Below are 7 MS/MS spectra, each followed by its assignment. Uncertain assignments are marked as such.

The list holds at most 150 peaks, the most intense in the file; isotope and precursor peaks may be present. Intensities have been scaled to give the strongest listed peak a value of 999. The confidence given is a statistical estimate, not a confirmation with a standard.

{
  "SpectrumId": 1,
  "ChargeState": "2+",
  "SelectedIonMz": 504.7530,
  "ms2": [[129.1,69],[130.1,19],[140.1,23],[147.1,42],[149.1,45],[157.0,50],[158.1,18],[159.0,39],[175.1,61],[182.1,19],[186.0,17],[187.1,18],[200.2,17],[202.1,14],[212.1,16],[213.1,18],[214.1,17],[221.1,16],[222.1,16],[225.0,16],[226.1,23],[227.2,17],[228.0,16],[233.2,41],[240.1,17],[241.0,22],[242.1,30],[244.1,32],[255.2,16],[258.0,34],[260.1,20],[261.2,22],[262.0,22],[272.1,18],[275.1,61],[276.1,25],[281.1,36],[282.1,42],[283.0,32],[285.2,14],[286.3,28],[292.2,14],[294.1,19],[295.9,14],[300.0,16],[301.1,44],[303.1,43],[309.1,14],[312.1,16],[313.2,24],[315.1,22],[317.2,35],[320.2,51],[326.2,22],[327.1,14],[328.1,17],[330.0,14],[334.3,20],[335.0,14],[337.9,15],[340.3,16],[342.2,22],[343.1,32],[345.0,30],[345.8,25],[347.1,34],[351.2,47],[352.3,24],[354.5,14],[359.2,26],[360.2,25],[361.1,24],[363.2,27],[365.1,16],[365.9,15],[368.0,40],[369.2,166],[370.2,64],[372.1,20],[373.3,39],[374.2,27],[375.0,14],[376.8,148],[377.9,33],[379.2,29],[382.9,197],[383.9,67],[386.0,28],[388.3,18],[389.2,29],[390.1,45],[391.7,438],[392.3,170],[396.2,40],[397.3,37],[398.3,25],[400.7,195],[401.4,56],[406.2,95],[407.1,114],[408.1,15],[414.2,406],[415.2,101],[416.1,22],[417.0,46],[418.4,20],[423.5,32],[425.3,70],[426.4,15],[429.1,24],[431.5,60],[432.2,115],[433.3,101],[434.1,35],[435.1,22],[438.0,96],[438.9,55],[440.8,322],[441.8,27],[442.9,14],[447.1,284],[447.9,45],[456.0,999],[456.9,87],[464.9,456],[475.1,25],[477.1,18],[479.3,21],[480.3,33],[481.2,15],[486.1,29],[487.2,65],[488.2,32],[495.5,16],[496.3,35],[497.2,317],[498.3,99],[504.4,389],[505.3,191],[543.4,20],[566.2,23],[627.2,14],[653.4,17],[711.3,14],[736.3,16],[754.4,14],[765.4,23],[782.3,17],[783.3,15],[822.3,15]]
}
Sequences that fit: {"RTSS[+79.9663]PPRK": "70%", "RTS[+79.9663]SPPRK": "15%", "RT[+79.9663]SSPPRK": "10%"}
Observed mass: 1007.491 Da
Fragment assignments for the first candidate:
147.1	y1
241.0	b2-17
303.1	y2
317.2	a3
382.9	b7-98^2+
414.2	b4-98
415.2	b4-98 M+1
456.0	parent-98^2+
497.2	y4
498.3	y4 M+1

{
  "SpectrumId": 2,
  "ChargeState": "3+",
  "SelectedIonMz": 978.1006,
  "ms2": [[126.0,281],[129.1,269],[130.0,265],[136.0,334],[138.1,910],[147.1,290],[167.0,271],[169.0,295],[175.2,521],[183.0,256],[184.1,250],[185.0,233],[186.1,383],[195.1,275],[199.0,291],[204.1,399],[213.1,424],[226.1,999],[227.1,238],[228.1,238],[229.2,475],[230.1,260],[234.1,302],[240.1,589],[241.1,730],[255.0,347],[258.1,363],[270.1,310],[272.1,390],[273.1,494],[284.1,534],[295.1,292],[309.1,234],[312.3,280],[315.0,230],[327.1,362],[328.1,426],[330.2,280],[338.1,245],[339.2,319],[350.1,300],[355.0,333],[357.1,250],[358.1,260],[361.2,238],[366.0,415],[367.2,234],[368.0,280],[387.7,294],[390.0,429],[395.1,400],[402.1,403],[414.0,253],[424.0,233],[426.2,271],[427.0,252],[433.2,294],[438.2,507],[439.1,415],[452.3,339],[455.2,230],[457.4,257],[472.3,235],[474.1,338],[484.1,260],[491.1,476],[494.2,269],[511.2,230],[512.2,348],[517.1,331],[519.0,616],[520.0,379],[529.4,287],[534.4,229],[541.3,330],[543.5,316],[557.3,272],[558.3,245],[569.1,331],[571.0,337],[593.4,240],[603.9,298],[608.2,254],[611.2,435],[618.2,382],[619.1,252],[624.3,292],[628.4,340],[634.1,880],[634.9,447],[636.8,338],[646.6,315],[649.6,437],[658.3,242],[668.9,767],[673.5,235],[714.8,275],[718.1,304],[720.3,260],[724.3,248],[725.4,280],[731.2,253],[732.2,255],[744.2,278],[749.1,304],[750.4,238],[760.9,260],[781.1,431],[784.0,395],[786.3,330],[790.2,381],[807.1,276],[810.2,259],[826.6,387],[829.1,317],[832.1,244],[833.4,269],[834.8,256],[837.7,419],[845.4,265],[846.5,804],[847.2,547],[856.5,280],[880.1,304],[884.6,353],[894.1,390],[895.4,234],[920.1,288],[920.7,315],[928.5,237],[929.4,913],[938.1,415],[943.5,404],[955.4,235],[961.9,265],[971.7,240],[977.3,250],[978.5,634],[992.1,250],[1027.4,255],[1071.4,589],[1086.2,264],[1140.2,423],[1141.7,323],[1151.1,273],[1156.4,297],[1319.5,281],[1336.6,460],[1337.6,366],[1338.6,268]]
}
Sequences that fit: {"GNTEQSEEGDLPQLPVS[+79.9663]PKPDDEQSR": "99%"}
Chemical formula: C117H187N34O52P
Explained intensity: 14%
Observed mass: 2931.280 Da
Residues whose order the peaks leave open: G1-T3, Q5-D10, L11-S17, P18-K19, Q24-S25
Fragment assignments:
175.2	y1
273.1	b3
390.0	y3
402.1	b4
519.0	y4
634.1	y5
634.9	y5 M+1
725.4	y13-98^2+
731.2	y6-18
732.2	y6-17
749.1	y6
846.5	y7
943.5	y16^2+
1071.4	y9
1319.5	y11-18
1336.6	y12-98 or b24^2+

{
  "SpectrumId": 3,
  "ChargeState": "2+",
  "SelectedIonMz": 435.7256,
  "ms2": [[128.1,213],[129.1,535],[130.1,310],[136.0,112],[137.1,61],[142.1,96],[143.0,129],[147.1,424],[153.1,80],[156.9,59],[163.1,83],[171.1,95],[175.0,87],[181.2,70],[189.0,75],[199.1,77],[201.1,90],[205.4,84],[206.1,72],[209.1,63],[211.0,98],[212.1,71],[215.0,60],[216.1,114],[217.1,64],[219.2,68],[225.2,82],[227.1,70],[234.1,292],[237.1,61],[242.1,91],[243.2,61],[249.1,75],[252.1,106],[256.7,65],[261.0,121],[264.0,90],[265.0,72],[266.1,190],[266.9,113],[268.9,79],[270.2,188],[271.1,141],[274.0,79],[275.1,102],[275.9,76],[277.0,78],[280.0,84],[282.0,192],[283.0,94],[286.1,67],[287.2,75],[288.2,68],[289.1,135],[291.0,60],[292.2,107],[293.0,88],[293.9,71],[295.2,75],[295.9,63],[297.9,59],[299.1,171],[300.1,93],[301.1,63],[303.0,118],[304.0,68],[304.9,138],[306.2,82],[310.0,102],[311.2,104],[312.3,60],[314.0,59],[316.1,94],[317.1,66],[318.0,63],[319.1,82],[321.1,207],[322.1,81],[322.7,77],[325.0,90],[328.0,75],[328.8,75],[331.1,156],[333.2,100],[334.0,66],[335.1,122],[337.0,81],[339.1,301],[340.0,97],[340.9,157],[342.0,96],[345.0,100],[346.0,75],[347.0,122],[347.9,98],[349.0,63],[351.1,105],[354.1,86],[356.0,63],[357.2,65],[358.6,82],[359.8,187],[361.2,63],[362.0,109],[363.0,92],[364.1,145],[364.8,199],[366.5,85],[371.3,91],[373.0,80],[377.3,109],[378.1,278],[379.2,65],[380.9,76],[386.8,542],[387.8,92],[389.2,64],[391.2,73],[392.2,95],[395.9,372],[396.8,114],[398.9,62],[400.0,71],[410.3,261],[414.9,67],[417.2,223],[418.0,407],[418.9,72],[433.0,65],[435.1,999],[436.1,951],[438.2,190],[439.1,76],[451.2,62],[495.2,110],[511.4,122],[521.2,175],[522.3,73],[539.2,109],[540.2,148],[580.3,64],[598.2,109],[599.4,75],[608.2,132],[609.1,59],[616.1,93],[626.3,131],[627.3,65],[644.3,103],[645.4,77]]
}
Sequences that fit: {"KVKGGS[+79.9663]SK": "95%"}
Chemical formula: C33H64N11O14P
Explained intensity: 12%
Observed mass: 869.437 Da
Residues whose order the peaks leave open: K1-S6
Fragment assignments:
129.1	y1-18
147.1	y1
234.1	y2
270.2	b6-98^2+
386.8	parent-98^2+
417.2	y5-98
626.3	b7-98 or y6-17

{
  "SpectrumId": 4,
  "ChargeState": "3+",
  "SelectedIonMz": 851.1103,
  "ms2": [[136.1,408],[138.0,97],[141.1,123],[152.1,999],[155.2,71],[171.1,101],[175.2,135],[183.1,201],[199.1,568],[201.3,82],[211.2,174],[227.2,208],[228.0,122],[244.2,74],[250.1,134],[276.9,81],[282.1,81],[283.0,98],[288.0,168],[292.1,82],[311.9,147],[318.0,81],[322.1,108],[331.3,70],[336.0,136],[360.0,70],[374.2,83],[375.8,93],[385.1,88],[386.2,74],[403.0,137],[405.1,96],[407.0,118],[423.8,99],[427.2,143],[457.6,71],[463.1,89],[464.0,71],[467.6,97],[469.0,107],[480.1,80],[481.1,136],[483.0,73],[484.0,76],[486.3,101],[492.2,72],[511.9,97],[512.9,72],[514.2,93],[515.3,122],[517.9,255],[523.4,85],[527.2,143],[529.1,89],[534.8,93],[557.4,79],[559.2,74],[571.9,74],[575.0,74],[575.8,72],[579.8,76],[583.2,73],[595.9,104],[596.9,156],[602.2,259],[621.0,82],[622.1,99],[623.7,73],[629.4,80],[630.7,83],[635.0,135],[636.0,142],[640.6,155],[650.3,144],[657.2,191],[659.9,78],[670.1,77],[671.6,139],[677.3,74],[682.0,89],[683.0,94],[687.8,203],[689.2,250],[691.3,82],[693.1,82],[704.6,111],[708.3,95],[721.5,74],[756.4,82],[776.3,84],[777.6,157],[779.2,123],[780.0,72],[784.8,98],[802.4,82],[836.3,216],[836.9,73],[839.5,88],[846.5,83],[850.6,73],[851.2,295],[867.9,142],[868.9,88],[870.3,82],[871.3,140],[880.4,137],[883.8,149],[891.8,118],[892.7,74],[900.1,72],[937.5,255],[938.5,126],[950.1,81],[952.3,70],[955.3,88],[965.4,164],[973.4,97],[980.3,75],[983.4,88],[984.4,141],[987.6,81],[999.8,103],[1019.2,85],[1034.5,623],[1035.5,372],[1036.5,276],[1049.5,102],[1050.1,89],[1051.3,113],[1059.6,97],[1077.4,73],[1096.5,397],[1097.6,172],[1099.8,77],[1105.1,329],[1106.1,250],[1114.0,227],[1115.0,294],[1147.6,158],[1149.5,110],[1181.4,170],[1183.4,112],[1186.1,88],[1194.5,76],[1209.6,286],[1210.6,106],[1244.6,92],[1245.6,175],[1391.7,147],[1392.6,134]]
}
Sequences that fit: {"LLEGEESRIS[+79.9663]LPLPTFSSLNLR": "75%", "LLEGEES[+79.9663]RISLPLPTFSSLNLR": "25%"}
Observed mass: 2550.309 Da
Fragment assignments for the first candidate:
175.2	y1
199.1	a2
227.2	b2
288.0	y2
385.1	y3-17 or a4
457.6	b8^2+
514.2	b9^2+ or a5
515.3	y4
602.2	y5
689.2	y6
836.3	y7
937.5	y8
938.5	y8 M+1
1019.2	b18^2+
1034.5	y9
1035.5	y9 M+1
1096.5	b10-98
1097.6	b10-98 M+1
1147.6	y10
1194.5	b10
1244.6	y11

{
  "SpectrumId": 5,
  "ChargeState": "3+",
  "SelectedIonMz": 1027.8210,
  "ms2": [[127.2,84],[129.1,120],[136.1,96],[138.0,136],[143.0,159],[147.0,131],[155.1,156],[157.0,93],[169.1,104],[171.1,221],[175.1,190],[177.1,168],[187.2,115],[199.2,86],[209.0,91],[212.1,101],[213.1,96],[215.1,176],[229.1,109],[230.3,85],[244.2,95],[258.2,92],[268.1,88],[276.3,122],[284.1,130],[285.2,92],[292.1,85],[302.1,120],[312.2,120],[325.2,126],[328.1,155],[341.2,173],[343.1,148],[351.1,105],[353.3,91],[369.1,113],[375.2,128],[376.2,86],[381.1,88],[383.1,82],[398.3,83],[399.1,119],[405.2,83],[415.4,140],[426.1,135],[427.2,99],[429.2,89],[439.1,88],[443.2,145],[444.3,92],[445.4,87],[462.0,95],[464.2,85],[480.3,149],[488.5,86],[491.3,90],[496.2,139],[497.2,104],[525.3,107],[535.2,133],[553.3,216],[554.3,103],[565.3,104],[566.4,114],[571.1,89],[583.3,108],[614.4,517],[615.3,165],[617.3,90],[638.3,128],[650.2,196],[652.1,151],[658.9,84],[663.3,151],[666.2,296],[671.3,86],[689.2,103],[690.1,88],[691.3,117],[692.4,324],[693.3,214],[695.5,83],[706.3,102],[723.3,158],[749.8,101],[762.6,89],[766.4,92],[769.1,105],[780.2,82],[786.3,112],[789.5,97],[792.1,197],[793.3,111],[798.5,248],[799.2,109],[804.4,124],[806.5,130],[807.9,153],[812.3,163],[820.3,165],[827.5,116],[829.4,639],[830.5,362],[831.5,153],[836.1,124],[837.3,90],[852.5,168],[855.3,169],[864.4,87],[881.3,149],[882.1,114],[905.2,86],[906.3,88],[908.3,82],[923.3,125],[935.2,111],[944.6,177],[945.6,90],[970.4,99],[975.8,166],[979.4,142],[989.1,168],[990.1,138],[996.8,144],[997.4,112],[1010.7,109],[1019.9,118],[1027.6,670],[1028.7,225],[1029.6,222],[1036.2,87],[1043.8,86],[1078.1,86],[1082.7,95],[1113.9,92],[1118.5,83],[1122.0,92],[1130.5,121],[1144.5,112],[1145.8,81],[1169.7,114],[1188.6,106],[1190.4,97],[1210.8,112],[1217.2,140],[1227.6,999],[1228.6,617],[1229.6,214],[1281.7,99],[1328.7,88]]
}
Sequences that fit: unidentified
Observed mass: 3080.441 Da

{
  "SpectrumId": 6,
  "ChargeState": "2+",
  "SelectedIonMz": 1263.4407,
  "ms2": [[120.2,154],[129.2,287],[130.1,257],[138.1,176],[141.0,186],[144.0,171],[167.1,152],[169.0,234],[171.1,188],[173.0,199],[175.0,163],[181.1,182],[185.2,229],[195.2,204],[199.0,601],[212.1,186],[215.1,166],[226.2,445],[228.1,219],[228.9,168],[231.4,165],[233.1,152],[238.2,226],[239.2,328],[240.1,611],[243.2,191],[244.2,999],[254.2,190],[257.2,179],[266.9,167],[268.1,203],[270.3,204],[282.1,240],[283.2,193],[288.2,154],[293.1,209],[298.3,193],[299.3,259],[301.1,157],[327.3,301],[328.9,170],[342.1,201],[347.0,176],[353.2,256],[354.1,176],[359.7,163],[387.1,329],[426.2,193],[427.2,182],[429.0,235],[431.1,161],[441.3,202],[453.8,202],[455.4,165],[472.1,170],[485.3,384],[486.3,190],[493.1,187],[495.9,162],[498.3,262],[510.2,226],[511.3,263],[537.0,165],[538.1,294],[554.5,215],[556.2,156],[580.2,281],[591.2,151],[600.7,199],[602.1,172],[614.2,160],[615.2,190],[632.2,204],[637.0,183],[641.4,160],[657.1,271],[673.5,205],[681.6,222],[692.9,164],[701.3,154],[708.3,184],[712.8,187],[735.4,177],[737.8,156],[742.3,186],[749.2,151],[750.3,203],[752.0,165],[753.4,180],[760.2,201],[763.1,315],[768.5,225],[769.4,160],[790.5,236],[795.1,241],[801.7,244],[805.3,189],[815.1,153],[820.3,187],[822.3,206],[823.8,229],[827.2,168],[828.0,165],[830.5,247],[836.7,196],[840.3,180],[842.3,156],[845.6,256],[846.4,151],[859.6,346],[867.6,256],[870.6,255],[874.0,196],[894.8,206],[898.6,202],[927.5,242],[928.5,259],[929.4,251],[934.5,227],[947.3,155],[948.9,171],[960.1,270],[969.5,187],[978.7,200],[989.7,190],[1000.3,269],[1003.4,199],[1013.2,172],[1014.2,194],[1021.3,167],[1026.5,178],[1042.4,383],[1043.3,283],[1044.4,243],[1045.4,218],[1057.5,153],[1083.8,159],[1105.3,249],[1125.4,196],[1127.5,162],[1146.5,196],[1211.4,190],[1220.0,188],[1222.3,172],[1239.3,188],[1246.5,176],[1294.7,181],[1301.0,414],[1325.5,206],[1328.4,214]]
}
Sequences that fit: no reliable match
Observed mass: 2524.867 Da

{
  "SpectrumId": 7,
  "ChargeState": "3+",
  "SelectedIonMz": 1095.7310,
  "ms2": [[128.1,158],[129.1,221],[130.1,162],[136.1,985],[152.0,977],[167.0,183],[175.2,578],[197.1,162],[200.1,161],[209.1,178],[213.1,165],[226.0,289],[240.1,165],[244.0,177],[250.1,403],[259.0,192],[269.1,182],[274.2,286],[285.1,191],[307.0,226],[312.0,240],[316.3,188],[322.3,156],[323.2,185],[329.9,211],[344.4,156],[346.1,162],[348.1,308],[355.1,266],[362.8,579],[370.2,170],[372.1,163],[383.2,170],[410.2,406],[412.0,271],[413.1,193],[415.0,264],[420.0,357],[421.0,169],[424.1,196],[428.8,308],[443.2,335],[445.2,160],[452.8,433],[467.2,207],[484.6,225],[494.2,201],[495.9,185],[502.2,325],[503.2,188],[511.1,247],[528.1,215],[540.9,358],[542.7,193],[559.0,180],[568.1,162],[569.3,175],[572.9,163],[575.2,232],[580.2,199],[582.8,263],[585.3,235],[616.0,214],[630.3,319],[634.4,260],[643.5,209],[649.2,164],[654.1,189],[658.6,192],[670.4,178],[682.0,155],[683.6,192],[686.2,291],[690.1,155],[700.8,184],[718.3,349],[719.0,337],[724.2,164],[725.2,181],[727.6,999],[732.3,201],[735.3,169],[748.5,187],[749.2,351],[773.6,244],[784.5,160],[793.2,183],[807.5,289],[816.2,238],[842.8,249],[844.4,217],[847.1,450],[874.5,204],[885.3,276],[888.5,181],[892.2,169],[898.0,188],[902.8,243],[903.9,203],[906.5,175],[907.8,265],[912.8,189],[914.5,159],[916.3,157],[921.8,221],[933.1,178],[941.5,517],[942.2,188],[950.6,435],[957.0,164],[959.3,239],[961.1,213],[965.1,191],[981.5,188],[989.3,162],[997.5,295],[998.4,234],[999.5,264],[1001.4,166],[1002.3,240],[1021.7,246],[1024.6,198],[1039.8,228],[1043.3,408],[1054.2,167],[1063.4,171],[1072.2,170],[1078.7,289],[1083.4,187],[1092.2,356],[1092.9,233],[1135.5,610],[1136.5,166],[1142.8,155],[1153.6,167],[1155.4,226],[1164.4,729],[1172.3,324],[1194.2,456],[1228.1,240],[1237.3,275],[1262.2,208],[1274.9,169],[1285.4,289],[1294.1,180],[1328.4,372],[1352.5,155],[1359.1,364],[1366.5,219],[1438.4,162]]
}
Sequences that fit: unknown
Observed mass: 3284.171 Da

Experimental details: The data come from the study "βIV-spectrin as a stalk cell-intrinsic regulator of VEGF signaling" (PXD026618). Origin (species): Mus musculus. Source instrument: Orbitrap Fusion Lumos. MS2 resolution: low (0.5 m/z tolerance).